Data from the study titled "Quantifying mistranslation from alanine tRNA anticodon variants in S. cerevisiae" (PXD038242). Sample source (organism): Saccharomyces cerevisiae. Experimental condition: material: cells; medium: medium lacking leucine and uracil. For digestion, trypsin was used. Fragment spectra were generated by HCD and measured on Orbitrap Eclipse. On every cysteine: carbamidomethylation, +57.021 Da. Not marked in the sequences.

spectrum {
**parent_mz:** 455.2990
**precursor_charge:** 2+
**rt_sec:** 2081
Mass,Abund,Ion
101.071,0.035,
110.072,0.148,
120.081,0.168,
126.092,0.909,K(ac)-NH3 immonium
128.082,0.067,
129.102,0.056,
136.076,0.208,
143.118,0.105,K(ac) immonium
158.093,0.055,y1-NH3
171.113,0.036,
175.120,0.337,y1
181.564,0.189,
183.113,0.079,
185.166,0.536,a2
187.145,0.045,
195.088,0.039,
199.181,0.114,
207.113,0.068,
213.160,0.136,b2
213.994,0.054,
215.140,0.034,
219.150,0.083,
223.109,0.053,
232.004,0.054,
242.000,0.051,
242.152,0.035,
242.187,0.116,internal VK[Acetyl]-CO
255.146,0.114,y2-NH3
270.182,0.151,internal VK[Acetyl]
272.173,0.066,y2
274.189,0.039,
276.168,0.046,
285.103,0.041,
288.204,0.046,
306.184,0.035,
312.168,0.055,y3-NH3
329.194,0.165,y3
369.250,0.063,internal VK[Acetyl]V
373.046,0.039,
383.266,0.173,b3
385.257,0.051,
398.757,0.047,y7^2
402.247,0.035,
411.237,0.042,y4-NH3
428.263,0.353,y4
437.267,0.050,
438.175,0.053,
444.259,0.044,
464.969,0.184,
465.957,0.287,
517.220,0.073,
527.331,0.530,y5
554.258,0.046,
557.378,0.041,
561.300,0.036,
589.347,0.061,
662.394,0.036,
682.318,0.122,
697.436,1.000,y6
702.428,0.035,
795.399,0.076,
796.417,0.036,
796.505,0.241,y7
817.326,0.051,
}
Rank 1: IVK[Acetyl]VVGPR (0.99)
Modifications: acetylation on K3
Theoretical neutral mass: 908.5807 Da
Error: +3.0 ppm
Intensity explained: 62%
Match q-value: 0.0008
Observed mass: 908.583 Da
Residues whose order the peaks leave open: none